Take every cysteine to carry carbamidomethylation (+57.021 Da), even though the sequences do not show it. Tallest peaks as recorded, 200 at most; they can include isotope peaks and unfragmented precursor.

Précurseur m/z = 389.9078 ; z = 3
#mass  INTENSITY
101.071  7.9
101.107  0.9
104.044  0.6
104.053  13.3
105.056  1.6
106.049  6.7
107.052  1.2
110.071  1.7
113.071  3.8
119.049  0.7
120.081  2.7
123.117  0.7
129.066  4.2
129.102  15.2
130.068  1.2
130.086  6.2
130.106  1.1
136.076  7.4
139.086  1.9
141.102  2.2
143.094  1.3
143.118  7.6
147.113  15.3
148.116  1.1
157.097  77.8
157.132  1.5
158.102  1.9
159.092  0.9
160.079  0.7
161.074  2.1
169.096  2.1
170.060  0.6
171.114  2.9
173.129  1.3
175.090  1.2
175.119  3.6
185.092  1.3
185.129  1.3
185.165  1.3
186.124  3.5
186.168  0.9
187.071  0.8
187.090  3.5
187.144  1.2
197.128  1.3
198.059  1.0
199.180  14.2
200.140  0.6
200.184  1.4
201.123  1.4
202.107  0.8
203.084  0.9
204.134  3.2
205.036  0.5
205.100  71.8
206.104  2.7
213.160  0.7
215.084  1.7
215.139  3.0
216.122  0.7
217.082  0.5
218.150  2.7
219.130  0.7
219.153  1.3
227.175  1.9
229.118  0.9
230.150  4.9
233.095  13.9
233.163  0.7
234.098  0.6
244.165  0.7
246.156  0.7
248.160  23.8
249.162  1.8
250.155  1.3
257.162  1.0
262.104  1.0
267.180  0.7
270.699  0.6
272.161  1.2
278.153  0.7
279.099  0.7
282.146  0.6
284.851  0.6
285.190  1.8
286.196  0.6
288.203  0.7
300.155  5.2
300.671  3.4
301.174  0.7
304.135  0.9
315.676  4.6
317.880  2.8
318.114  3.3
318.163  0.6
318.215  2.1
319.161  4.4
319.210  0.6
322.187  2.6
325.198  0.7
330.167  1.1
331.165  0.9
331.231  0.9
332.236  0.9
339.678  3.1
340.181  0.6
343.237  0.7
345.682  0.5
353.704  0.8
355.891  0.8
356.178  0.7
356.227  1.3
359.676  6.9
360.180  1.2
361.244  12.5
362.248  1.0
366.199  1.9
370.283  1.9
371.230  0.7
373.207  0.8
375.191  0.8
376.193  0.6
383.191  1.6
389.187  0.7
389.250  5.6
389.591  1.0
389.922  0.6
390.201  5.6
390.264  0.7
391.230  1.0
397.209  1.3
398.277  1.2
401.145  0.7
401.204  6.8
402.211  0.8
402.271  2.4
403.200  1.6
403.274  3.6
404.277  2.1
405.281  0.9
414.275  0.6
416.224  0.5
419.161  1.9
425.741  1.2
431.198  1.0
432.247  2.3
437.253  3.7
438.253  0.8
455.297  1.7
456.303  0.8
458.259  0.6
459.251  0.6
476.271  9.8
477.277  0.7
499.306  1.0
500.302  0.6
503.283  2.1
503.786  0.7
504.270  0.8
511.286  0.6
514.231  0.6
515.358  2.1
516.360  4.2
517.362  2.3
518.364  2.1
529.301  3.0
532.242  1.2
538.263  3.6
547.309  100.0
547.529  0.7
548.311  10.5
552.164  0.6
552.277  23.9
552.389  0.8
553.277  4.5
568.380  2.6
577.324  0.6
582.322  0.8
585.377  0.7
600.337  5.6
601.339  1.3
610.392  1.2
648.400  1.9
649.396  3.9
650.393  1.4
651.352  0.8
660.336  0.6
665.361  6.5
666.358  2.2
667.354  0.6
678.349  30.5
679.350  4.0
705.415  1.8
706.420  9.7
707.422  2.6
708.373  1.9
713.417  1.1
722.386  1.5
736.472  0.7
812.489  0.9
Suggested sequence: AVGKVIPALN(deam)GK (90%)
Formula: C53H94N14O15
Matched intensity: 11%
Backbone bonds with an ion: 9 of 11
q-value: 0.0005
Fragment matches:
ion	m/z
y1	147.113
y2	204.134
y3	319.161
y4	432.247
y5	503.283
y6	600.337
y6++	300.671
y7	713.417
y8	812.489
y10++	499.306
b2	171.114
b4	356.227
b5	455.297
b6	568.380
b8	736.472
y1-H2O	129.102
y1-NH3	130.086
y2-H2O	186.124
b7-NH3	648.400
a2	143.118
a3	200.140
imm(K)	101.107
y1-H2O M+1	130.106
y1 M+1	148.116
y6++ M+1	301.174
b5 M+1	456.303
y6 M+1	601.339

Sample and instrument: Digestion enzyme: trypsin. Data were collected with HCD fragmentation on Orbitrap Exploris 480.